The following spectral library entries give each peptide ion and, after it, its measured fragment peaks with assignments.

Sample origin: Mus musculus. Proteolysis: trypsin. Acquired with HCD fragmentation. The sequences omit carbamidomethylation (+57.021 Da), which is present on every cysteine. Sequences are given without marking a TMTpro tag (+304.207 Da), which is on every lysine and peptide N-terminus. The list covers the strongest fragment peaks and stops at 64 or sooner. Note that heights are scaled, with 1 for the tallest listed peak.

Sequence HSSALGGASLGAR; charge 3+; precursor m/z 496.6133
688.373; 1.00 = y8
299.667; 0.31 = b3-H2O++
801.457; 0.26 = y9
335.185; 0.26 = b4-H2O++
631.352; 0.22 = y7
344.191; 0.21 = b4++
442.273; 0.19 = b1
687.375; 0.19 = b4
544.284; 0.16
308.672; 0.16 = b3++
221.640; 0.13 = b1++
503.294; 0.12 = y5
663.861; 0.12
872.495; 0.11 = y10
175.119; 0.09 = y1
207.643; 0.08
265.156; 0.07 = b2++
574.330; 0.06 = y6
290.662; 0.06
256.152; 0.06 = b2-H2O++
666.370; 0.05
457.754; 0.05 = b7++
565.334; 0.05
303.177; 0.05 = y3
616.338; 0.05 = b3
157.061; 0.04
158.092; 0.04 = y1-NH3
429.244; 0.04 = b6++
663.362; 0.04
228.098; 0.04
386.736; 0.04
529.304; 0.04 = b2
321.208; 0.04
330.193; 0.04
598.326; 0.04 = b3-H2O
323.225; 0.04
285.670; 0.03
416.261; 0.03 = y4
414.277; 0.03 = a1
400.734; 0.03 = b5++
251.159; 0.03
394.245; 0.03
334.683; 0.03
157.133; 0.03
688.425; 0.03
669.365; 0.03 = b4-H2O
678.416; 0.03
451.319; 0.03
326.181; 0.03
408.242; 0.02
959.524; 0.02 = y11
675.373; 0.02
312.183; 0.02
659.378; 0.02 = a4
490.611; 0.02 = precursor-H2O+++
614.416; 0.02
239.113; 0.02
672.341; 0.02
314.091; 0.02
286.151; 0.02 = y3-NH3
472.271; 0.02
228.134; 0.02 = int. LGG
633.844; 0.02
155.093; 0.02
Confidence in the match: near certain

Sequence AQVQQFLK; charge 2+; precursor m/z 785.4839
1409.827; 1.00
1408.826; 0.59
451.320; 0.34 = y1
504.310; 0.29 = b2
1006.563; 0.25 = b6
603.378; 0.25 = b3
1119.647; 0.24 = b7
1412.836; 0.23
859.495; 0.23 = b5
376.251; 0.22 = b1
731.437; 0.21 = b4
711.472; 0.21 = y3
1411.837; 0.21
564.404; 0.19 = y2
967.589; 0.19 = y5
776.970; 0.17 = precursor-NH3++
839.530; 0.16 = y4
1414.845; 0.15
1194.716; 0.14 = y7
1066.657; 0.12 = y6
305.214; 0.11 = intact tag
233.180; 0.11
1265.755; 0.09
1391.803; 0.09
1337.788; 0.08
230.170; 0.08
575.384; 0.07 = a3
950.563; 0.07 = y5-NH3
776.478; 0.07 = precursor-H2O++
232.177; 0.06
348.256; 0.06 = a1
1340.798; 0.06
978.569; 0.05 = a6
822.504; 0.05 = y4-NH3
476.315; 0.04 = a2
156.649; 0.04
748.463; 0.04
831.501; 0.03 = a5
1407.835; 0.03
1177.693; 0.03 = y7-NH3
120.081; 0.03 = imm F
949.579; 0.03
703.442; 0.03 = a4
1438.822; 0.03
156.538; 0.03
1394.811; 0.02
1137.658; 0.02
1249.692; 0.02
179.170; 0.02
388.288; 0.02
959.516; 0.02
821.520; 0.02 = y4-H2O
1091.655; 0.02 = a7
1247.693; 0.02
962.571; 0.02
620.404; 0.02
1397.821; 0.02
178.166; 0.02
1102.618; 0.01 = b7-NH3
820.018; 0.01
906.520; 0.01
204.086; 0.01
989.535; 0.01 = b6-NH3
356.193; 0.01 = int. QVQ
Confidence in the match: near certain

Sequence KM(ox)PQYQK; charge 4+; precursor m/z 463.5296
442.779; 1.00 = b2++
369.262; 0.49 = b1++
451.320; 0.36 = y1
136.076; 0.25 = imm Y
742.442; 0.23 = y3
579.378; 0.20 = y2
555.335; 0.20 = b4++
410.780; 0.18
226.119; 0.15 = int. PQ
562.352; 0.15 = y2-NH3
523.336; 0.10
442.278; 0.10
312.216; 0.09
344.160; 0.08
396.783; 0.08
368.760; 0.05
295.522; 0.05
333.548; 0.05
305.214; 0.05 = intact tag
541.338; 0.05
388.574; 0.04
181.097; 0.04
349.227; 0.04
509.339; 0.04
636.867; 0.04 = b5++
707.404; 0.03
355.264; 0.03
281.188; 0.03
499.819; 0.03
388.288; 0.03
561.371; 0.03 = y2-H2O
281.679; 0.03 = y2-NH3++
230.170; 0.02
725.416; 0.02 = y3-NH3
246.511; 0.02
604.868; 0.02
724.418; 0.02
836.447; 0.02
410.279; 0.02
622.869; 0.02
554.834; 0.02
450.317; 0.02
467.821; 0.02
292.129; 0.02 = int. QY
628.355; 0.02 = b5-NH3++
233.180; 0.02
853.473; 0.02 = y4-NH3
194.648; 0.02
232.177; 0.01
590.870; 0.01
397.268; 0.01
578.377; 0.01
297.208; 0.01
322.241; 0.01
614.355; 0.01
741.439; 0.01
198.124; 0.01 = int. PQ-CO
723.416; 0.01
522.835; 0.01
467.255; 0.01
659.417; 0.01
577.382; 0.01
226.164; 0.01 = y1++
Confidence in the match: near certain